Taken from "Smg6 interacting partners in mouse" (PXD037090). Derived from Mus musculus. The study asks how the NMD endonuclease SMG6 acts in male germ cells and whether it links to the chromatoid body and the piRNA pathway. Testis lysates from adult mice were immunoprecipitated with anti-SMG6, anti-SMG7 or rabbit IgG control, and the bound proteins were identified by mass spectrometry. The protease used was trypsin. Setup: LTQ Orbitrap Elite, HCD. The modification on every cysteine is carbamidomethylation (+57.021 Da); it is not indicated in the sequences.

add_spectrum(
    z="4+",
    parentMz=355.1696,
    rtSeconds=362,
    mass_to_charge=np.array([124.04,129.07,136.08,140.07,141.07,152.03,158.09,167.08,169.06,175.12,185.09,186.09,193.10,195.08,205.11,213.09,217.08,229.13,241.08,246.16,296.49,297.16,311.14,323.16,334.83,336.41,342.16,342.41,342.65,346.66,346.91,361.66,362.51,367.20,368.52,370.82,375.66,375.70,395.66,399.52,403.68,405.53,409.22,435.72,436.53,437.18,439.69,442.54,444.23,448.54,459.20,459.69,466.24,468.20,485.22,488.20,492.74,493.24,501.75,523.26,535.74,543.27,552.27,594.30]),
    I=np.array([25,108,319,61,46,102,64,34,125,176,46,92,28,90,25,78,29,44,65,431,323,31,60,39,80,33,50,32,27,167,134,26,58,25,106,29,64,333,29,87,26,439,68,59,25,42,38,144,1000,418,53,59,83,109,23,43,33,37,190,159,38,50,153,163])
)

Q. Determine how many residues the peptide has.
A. Peptide length = 13 residues.

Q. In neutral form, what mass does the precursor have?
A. 1416.649 Da; that is (m/z − 1.00728) times 4.

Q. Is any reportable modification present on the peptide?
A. None.

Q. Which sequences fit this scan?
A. GQETDHRAGGYAR, 0.99

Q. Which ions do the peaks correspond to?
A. y(8)^2 = 444.23, y(2) = 246.16, y(7)^2 = 375.70, y(8)^3 = 296.49, immonium Y = 136.08, y(9)^2 = 501.75, y(1) = 175.12, y(6) = 594.30, y(5) = 523.26, y(10)^2 = 552.27, b(2)-NH3 = 169.06, b(9)-NH3^2 = 468.20, int AG = 129.07, y(10)^3 = 368.52, b(2) = 186.09, y(4) = 466.24, y(9)^3 = 334.83, y(3) = 409.22, a(2) = 158.09, y(8)-NH3^2 = 435.72, y(10)-H2O^2 = 543.27, y(2)-NH3 = 229.13, b(8)-NH3^2 = 439.69, y(9)-NH3^2 = 493.24, y(9)-H2O^2 = 492.74, int TD = 217.08, b(7)-H2O^2 = 403.68, y(3)^2 = 205.11

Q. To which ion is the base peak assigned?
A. The annotation at m/z 444.23 is y(8)^2, which stands for the last 8 residues (HRAGGYAR), charge 2+.